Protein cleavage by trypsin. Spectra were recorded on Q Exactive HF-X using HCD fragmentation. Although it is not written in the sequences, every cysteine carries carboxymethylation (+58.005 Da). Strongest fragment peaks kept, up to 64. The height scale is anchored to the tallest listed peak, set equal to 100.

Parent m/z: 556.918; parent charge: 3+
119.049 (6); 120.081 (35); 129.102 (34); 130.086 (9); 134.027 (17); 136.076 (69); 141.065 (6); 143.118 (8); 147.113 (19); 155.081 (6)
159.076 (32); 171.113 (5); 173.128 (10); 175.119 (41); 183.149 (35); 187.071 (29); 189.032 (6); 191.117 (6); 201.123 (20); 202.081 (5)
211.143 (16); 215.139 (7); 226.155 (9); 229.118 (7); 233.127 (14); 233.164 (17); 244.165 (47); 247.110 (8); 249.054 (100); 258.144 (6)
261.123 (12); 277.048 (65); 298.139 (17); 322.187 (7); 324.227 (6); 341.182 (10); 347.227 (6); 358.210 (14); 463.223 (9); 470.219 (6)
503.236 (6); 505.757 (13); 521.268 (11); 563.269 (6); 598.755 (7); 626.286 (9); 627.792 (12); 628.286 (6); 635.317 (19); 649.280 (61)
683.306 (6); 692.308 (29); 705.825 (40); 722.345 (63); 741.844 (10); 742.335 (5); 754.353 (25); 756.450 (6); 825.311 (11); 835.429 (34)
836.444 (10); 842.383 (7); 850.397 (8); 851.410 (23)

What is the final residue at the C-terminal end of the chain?
Arginine (R)

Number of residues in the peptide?
Number of residues: 15.

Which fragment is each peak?
- y1, 175.119
- y5, 463.223
- y6, 626.286
- y9(2+), 505.757
- y10(2+), 563.269
- y11(2+), 627.792
- y12(2+), 692.308
- y13(2+), 741.844
- b2, 187.071
- y7-NH3, 722.345
- y12-H2O(2+), 683.306
- a2, 159.076
- a3, 258.144
- int GGS, 202.081
- imm(Y), 136.076

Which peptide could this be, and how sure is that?
DAVEEDDRIYGGSSR
Probability correct: 0.99
Competing matches: nothing close

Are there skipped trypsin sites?
n = 1; after R8.

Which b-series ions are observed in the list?
b2.

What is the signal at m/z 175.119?
Peak at m/z 175.119, assigned y1: the last residue (R), charge 1+.